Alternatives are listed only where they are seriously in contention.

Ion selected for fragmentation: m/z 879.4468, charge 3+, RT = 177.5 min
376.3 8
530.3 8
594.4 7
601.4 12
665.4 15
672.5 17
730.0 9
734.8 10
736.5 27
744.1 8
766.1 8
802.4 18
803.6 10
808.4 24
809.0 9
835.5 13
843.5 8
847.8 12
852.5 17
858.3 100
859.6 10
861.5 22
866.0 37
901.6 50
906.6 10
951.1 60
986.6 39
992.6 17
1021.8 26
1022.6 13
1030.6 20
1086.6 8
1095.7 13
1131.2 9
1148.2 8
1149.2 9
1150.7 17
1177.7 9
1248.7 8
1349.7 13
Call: [TMT6plex]-VTGEADVEFATHEDAVAAMSK[TMT6plex], probability 0.75; [TMT6plex]-VTGEADVEFATHEDAVAAM[Oxidation]AK[TMT6plex], probability 0.15
Precursor neutral mass: 2635.319 Da
Ion assignments under the best match:
y1 376.3
y3 594.4
y4 665.4
b12-H2O++ 734.8
y5 736.5
b12++ 744.1
b6 802.4
b6 isotope 803.6
b13++ 808.4
y6 835.5
b14++ 866.0
b15++ or b7 901.6
y7 906.6
b16++ 951.1
b17++ 986.6
b8 1030.6
b20++ 1131.2
y9 1150.7
b9 1177.7
b10 1248.7
b11 1349.7

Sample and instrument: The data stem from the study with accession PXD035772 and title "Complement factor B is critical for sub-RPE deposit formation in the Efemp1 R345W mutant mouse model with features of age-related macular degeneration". In terms of species, the sample is from Mus musculus. The study tests whether alternative complement pathway factor B (Cfb) is needed for sub-RPE deposit formation in Efemp1 R345W knock-in mice, a model with features of age-related macular degeneration. Eye proteomes from aged mice of different genotypes were compared by TMT11 multiplexed quantitative proteomics. All runs are fractions of one pooled labelled sample. Digest: trypsin. Precursors were fragmented using CID; instrument: Orbitrap Fusion Lumos. Fragment tolerance: 0.5 m/z.